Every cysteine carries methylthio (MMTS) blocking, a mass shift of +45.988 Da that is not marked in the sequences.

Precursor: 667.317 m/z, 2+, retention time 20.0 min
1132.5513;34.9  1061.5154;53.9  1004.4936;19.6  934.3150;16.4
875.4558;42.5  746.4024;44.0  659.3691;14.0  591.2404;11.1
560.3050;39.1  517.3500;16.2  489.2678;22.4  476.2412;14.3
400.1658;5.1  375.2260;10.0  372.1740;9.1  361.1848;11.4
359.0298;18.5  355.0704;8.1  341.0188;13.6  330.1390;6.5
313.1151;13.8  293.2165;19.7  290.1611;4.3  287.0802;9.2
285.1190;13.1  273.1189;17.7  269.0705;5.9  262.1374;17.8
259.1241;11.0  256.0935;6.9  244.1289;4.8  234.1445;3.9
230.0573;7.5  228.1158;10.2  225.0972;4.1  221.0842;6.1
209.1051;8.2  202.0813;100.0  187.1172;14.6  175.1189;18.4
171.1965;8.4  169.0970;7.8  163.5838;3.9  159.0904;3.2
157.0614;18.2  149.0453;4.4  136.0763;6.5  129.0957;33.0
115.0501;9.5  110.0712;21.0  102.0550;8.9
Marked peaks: 262.1374 = y2 +DK, 375.2260 = y3 +L, 489.2678 = y4 +N, 560.3050 = y5 +A, 659.3691 = y6 +V, 746.4024 = y7 +S, 875.4558 = y8 +E, 1004.4936 = y9 +E, 1061.5154 = y10 +G, 1132.5513 = y11 +A, 202.0813 = b2 +SN, 273.1189 = b3 +A, 330.1390 = b4 +G, 244.1289 = y2-18, 256.0935 = b3-17, 313.1151 = b4-17, 102.0550 = E immonium
Proposed peptides: {"SNAGEESVANLDK": 0.99}
PTMs: none; Chemical formula: C53H88N16O24; Calculated monoisotopic mass: 1332.6157 Da; Share of listed intensity explained: 55%; Bond coverage: 10 of 12

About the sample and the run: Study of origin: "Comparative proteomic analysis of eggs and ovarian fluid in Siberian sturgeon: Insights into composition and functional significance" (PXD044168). Sample from Acipenser baerii. Digestion was done with trypsin. The measurements were made on Orbitrap Exploris 480.